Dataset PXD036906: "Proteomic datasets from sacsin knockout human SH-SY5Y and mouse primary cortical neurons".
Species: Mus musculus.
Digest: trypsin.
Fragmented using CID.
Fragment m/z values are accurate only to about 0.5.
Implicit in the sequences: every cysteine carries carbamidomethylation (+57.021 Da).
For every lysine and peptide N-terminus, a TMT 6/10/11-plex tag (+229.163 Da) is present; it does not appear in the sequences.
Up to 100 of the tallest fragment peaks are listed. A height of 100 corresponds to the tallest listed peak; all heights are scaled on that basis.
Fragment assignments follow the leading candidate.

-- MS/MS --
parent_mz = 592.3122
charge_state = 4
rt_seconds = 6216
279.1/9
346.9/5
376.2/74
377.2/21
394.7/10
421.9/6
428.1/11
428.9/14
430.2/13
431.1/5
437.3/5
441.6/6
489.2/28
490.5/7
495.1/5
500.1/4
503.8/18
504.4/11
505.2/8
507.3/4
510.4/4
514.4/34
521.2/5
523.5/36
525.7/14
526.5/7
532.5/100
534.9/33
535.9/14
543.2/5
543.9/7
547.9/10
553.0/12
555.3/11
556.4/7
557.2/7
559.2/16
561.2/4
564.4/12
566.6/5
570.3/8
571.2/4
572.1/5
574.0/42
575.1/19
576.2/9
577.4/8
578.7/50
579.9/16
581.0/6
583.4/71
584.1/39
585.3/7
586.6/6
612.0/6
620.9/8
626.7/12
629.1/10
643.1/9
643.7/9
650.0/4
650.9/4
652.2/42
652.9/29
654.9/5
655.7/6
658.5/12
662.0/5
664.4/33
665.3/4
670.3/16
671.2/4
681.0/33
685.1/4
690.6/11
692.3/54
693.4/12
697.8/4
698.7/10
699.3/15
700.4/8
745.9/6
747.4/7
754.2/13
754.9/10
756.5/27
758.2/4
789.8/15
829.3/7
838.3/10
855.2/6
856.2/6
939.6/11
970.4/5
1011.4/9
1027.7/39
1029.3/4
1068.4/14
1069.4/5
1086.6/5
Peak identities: 376.2: y1 +K | 489.2: y2 +I | 394.7: y5^2 +NGQ | 430.2: y6^2 +A | 503.8: y7^2 +F | 532.5: y8^2 +G | 670.3: y10^2 +FE | 699.3: y11^2 +G | 756.5: y12^2 +D | 692.3: b4 | 970.4: b6 +YD | 1027.7: b7 +G | 652.2: b9^2 +FE | 681.0: b10^2 +G | 754.2: b11^2 +F | 789.8: b12^2 +A | 939.6: b15^2 +NGQ | 561.2: b3-18 | 578.7: b8-18^2 | 377.2: y1 isotope | 693.4: b4 isotope
Top candidate: MFAIYDGFEGFANGQIK 99%
Chemical formula: C105[13C]8H166N22[15N]2O29S
Precursor error: +0.6 ppm
Bonds covered: 10 of 16
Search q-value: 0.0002
From protein: ATP-dependent 6-phosphofructokinase, platelet type (Pfkp, Q9WUA3)
Residues: 442-458
Precursor neutral mass: 2365.220 Da